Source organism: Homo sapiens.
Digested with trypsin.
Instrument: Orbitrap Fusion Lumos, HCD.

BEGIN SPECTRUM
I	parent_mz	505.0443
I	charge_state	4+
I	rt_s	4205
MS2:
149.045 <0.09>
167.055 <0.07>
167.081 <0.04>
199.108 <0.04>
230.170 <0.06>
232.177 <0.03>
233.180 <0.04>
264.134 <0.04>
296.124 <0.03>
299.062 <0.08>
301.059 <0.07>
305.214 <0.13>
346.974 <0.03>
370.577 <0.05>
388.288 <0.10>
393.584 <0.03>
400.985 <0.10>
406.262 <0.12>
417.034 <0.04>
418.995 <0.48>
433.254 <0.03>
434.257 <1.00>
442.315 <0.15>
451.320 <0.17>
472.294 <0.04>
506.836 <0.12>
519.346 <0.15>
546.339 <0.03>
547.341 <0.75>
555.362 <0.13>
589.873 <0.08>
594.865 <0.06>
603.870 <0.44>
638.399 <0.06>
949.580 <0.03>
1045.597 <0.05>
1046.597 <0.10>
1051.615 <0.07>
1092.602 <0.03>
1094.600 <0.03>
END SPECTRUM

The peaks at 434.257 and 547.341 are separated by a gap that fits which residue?
The gap equals 113.084 and corresponds to leucine or isoleucine (L/I), which has a residue mass of 113.084.

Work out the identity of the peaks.
tag ion: 305.214
y4+++: 370.577
a1: 406.262
b1: 434.257
y2++: 442.315
y1: 451.320
y3++: 506.836
a2: 519.346
b2: 547.341
y4++: 555.362
y5-H3PO4++: 589.873
y6-H3PO4++: 638.399

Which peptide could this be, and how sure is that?
1. (tmtpro)-ELPPS(ph)PEK(tmtpro)K(tmtpro) [99%]

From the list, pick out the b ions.
b1 and b2.

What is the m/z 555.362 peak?
The peak at m/z 555.362 is the ion y4++, which here means the last 4 residues (PEKK), charge 2+.